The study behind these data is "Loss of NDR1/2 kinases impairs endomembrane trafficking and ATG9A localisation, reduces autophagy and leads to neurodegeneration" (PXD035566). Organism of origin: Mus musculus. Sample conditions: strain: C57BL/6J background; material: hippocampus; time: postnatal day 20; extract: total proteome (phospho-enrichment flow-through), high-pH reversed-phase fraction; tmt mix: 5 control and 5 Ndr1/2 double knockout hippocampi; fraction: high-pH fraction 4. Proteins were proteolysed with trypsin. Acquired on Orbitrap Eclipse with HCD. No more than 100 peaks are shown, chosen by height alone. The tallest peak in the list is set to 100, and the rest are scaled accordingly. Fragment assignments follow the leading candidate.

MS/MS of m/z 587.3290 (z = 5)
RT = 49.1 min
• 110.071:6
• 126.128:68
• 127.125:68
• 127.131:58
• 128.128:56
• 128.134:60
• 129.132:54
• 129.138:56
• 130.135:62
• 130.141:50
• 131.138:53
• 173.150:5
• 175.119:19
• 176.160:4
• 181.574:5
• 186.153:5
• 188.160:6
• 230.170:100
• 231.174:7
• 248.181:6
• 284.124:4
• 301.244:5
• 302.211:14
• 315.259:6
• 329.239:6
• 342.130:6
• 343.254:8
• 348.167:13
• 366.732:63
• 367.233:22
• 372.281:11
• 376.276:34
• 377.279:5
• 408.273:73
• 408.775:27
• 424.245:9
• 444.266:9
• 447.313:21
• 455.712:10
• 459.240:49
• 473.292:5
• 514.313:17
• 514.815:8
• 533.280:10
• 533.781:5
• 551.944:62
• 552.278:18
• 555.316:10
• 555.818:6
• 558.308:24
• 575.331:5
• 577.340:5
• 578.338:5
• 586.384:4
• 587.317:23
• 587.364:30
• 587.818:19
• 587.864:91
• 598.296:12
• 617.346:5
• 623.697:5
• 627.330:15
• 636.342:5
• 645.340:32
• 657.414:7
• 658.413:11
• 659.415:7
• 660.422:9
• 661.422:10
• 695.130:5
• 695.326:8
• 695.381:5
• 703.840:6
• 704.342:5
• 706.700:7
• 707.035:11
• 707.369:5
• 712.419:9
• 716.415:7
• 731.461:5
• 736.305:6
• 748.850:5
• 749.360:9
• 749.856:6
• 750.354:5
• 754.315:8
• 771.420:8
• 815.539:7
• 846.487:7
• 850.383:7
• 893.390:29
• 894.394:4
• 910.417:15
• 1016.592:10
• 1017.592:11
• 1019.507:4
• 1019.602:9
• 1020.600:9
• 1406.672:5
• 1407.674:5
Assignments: 376.276 y1 +K(+229.16), 447.313 y2 +A, 302.211 y3++ +R, 366.732 y4++ +E, 424.245 y5++ +D, 533.280 y6++ +W(+31.99), 1406.672 y9 +PED, 703.840 y9++, 706.700 y14+++, 343.254 b1 +(+229.16)-I, 815.539 b3 +K(+229.16)D, 408.273 b3++, 514.313 b5++ +PD, 695.326 y9-NH3++, 315.259 a1, 284.124 int. PDA, 342.130 int. PED, 712.419 int. PDAAK(+229.16), 230.170 intact tag, 126.128 reporter, 127.125 reporter, 127.131 reporter, 128.128 reporter, 128.134 reporter, 129.132 reporter, 129.138 reporter, 130.135 reporter, 130.141 reporter, 131.138 reporter, 231.174 intact tag M+1, 367.233 y4++ M+1, 377.279 y1 M+1, 408.775 b3++ M+1, 514.815 b5++ M+1, 533.781 y6++ M+1, 704.342 y9++ M+1, 707.035 y14+++ M+1, 707.369 y14+++ M+2, 1407.674 y9 M+1
Possible peptides: {"(+229.16)-IK(+229.16)DPDAAK(+229.16)PEDW(+31.99)DERAK(+229.16)": "high, 90%"}
Modifications: a TMT 6/10/11-plex tag on the N-terminus, a TMT 6/10/11-plex tag on K2, a TMT 6/10/11-plex tag on K8, dioxidation on W12 and a TMT 6/10/11-plex tag on K17
Calculated monoisotopic mass: 2931.6113 Da
Error: -0.9 ppm
Intensity explained: 59%
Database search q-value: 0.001
Protein's organism: Mus musculus
Precursor neutral mass: 2931.609 Da
Residues the ladder does not order: K2-D3, P4-D5, A6-K8, P9-D11